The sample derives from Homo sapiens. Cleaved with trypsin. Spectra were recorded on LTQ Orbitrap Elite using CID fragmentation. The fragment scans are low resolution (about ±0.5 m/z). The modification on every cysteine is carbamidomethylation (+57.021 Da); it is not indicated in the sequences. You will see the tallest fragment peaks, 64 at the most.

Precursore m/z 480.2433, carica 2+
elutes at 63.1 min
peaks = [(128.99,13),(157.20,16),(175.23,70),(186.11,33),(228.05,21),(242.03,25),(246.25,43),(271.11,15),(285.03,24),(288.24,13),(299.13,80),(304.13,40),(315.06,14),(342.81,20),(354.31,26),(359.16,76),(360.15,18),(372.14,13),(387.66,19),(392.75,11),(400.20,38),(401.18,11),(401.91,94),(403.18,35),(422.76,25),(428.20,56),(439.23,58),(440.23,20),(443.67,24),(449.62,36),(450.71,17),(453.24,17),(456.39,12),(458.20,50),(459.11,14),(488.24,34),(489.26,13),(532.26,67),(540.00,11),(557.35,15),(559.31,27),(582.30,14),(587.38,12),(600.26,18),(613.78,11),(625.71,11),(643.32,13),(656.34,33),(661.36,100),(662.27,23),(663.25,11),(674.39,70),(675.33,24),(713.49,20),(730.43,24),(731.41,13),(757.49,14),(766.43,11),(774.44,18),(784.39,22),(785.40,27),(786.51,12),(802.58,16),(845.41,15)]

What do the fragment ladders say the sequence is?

The precursor sits at m/z 480.2433 with charge 2+, so the neutral mass is 958.472 Da.

y ladder from the C-terminus, baseline water + proton = 19.018:
y1 175.23: +156.21 = R
y2 304.13: +128.90 = E
y3 403.18: +99.05 = V
y4 532.26: +129.08 = E
y5 661.36: +129.10 = E
y6 774.44: +113.08 = L/I
y7 845.41: +70.97 = A
From the last y ion to the whole peptide (MH+): 114.07 = possibly N, or G + G

b ladder from the N-terminus, baseline proton = 1.007:
b2 186.11: +185.10 = a gap that fits A + N, or G + K/Q (order open)
b3 299.13: +113.02 = L/I
b4 428.20: +129.07 = E
b5 557.35: +129.15 = E
b6 656.34: +98.99 = V
b7 785.40: +129.06 = E
Between the last b ion and the whole peptide (MH+ - H2O): 156.07 = R

These singly charged ions give only part of the sequence: [114.07]ALEEVER. Read L as L or I.

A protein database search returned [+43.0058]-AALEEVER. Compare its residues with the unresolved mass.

- [+43.0058]-A: calculated 114.043, observed 114.07
Calculated mass 958.472 Da; observed 958.472 Da.

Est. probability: 0.90
Peaks accounted for: 175.23 = y1; 186.11 = b2; 271.11 = a3; 299.13 = b3; 304.13 = y2; 387.66 = y6^2; 403.18 = y3; 428.20 = b4; 532.26 = y4; 557.35 = b5; 643.32 = y5-H2O; 656.34 = b6; 661.36 = y5; 662.27 = y5+i; 774.44 = y6; 785.40 = b7; 786.51 = b7+i; 845.41 = y7